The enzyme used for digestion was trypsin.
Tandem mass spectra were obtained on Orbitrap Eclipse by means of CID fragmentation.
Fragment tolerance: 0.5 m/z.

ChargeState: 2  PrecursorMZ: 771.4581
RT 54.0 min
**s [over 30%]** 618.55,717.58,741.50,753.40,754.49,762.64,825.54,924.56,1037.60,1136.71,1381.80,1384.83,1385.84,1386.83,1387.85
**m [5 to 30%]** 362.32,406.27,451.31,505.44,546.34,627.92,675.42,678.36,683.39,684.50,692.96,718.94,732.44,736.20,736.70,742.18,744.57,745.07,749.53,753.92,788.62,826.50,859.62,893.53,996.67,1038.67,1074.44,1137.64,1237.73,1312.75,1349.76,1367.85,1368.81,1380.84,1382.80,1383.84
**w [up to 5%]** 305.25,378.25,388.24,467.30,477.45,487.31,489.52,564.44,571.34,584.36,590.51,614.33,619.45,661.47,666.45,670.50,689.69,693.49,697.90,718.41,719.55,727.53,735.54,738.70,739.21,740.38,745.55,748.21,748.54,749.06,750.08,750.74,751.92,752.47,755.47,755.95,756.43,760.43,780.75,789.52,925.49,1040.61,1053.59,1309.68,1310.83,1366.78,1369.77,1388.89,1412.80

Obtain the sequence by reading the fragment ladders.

The precursor's neutral mass is 1540.902 Da, given m/z 771.4581 and charge 2+.

The y ions, taken from the C-terminus, build up from water plus a proton (19.018):
y? 546.34: +527.32 = an unread stretch
y? 683.39: +137.05 = H
y? 754.49: +71.10 = A
y? 825.54: +71.05 = A
y? 924.56: +99.02 = V
y? 1037.60: +113.04 = L/I
y? 1136.71: +99.11 = V
The whole peptide (MH+) lies 405.20 above the last y ion, matching T with the terminal +304.21

b series, read from the N-terminus, beginning at a proton (1.007):
b1 406.27: +405.26 = T with the terminal +304.21
b2 505.44: +99.17 = V
b3 618.55: +113.11 = L/I
b4 717.58: +99.03 = V
b5 788.62: +71.04 = A
b6 859.62: +71.00 = A
b7 996.67: +137.05 = H
b? 1367.85: +371.18 = an unread stretch
From the final b ion to the whole peptide (MH+ minus water): 156.05 = R

The steps fix (tmtpro)-TVLVAAH[371.18]R, where a mass stands for residues that they leave open. Read L as L or I.

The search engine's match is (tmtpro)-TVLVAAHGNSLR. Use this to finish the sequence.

- GNSL: calculated 371.180, observed 371.18
Whole peptide: calculated 1540.901 Da, measured 1540.902.

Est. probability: 0.99
Interpreted peaks: 546.34: y5, 683.39: y6, 754.49: y7, 825.54: y8, 924.56: y9, 1037.60: y10, 1136.71: y11, 406.27: b1, 505.44: b2, 618.55: b3, 717.58: b4, 788.62: b5, 859.62: b6, 996.67: b7, 1367.85: b11, 666.45: y6-NH3, 487.31: b2-H2O, 1237.73: b10-NH3, 1349.76: b11-H2O, 477.45: a2, 590.51: a3, 762.64: parent-H2O^2+, 619.45: b3 isotope, 684.50: y6 isotope, 718.41: b4 isotope, 755.47: y7 isotope, 789.52: b5 isotope, 826.50: y8 isotope, 925.49: y9 isotope, 1038.67: y10 isotope, 1137.64: y11 isotope, 1368.81: b11 isotope